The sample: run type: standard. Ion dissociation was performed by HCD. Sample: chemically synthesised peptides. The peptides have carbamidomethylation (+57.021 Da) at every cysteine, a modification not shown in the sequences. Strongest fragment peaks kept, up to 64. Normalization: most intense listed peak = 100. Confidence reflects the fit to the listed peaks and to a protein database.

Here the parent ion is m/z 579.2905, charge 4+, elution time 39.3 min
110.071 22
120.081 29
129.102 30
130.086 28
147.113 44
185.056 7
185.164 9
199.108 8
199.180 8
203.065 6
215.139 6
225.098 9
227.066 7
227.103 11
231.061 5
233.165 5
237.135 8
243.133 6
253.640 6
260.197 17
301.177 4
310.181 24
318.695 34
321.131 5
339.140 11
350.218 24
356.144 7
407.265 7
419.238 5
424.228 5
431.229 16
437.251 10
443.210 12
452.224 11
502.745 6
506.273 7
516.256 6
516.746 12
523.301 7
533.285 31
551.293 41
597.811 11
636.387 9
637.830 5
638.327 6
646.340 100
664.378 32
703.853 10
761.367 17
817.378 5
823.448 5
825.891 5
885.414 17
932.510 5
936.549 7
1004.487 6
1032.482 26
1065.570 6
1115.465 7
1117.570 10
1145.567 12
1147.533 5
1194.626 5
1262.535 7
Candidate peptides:
  LVHSNLEDDPEEIRMEFIK [99%]
Modifications: none
Formula: C101H160N26O34S
Theoretical neutral mass: 2313.1311 Da
Matched intensity: 68%
Residues the ladder does not order: L1-H3, E12-I13, R14-E16
Explained peaks: y1 147.113; y2 260.197; y3 407.265; y6 823.448; y8 1065.570; y9 1194.626; y9^2 597.811; y10^2 646.340; y10^3 431.229; y11^2 703.853; y12^2 761.367; y13^2 825.891; b3 350.218; b4 437.251; b5 551.293; b6 664.378; y1-H2O 129.102; y1-NH3 130.086; y10-NH3^2 637.830; y13-NH3^2 817.378; b4-H2O 419.238; a2 185.164; a5 523.301; a6 636.387; internal-PE-CO 199.108; internal-DD-CO 203.065; internal-LE-CO 215.139; internal-HS 225.098; internal-PE 227.103; internal-DD 231.061; internal-VH 237.135; internal-LE 243.133; internal-HSN-H2O 321.131; internal-HSN 339.140; internal-PEE 356.144; internal-HSNL 452.224; imm(H) 110.071; imm(F) 120.081; y10-NH3^2 isotope 638.327